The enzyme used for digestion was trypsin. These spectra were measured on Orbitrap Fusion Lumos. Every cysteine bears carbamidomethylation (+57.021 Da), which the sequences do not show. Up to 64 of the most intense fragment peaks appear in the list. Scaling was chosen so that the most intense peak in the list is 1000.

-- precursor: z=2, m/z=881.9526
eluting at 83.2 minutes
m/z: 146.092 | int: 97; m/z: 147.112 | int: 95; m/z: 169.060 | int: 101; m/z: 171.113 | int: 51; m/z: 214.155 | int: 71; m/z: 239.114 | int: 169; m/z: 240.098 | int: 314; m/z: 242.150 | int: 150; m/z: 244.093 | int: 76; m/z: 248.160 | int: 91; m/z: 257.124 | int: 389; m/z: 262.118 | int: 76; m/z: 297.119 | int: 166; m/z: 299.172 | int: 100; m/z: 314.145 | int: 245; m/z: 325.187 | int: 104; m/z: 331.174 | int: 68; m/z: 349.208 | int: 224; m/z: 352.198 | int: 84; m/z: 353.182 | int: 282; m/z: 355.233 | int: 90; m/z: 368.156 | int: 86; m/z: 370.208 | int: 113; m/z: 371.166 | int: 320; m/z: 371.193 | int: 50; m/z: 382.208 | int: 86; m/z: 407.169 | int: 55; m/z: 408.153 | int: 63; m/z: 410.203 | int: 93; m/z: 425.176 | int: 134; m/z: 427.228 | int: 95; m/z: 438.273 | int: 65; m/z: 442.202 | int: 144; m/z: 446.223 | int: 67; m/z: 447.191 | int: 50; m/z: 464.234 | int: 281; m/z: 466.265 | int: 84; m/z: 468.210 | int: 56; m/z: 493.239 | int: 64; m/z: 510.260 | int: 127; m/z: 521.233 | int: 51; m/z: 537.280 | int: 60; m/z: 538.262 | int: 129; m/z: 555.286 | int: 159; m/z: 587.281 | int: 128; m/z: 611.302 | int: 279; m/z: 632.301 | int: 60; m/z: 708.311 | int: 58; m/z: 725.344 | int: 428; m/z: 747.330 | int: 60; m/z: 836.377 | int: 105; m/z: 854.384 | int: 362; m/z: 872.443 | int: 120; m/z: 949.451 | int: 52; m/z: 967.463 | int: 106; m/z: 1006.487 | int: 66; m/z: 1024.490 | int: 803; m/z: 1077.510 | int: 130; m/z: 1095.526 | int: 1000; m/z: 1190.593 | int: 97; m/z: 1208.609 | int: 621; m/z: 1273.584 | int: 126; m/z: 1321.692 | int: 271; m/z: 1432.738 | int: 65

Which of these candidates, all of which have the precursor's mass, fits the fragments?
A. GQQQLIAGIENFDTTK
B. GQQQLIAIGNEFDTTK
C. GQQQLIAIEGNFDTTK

Choice A, GQQQLIAGIENFDTTK.

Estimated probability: 99%
Fragment annotation:
m/z 147.112: y1
m/z 169.060: b2-NH3
m/z 171.113: GI internal
m/z 214.155: QL-CO internal
m/z 242.150: QL internal
m/z 244.093: EN internal
m/z 248.160: y2
m/z 257.124: QQ internal
m/z 262.118: NF internal
m/z 297.119: b3-NH3
m/z 314.145: b3
m/z 349.208: y3
m/z 355.233: QLI internal
m/z 370.208: QQL internal
m/z 371.193: AGIE internal
m/z 425.176: b4-NH3
m/z 442.202: b4
m/z 446.223: y4-H2O
m/z 464.234: y4
m/z 537.280: b5-H2O
m/z 538.262: b5-NH3
m/z 555.286: b5
m/z 611.302: y5
m/z 708.311: y6-NH3
m/z 725.344: y6
m/z 836.377: y7-H2O
m/z 854.384: y7
m/z 949.451: y8-H2O
m/z 967.463: y8
m/z 1006.487: y9-H2O
m/z 1024.490: y9
m/z 1077.510: y10-H2O
m/z 1095.526: y10
m/z 1190.593: y11-H2O
m/z 1208.609: y11
m/z 1321.692: y12
m/z 1432.738: y13-NH3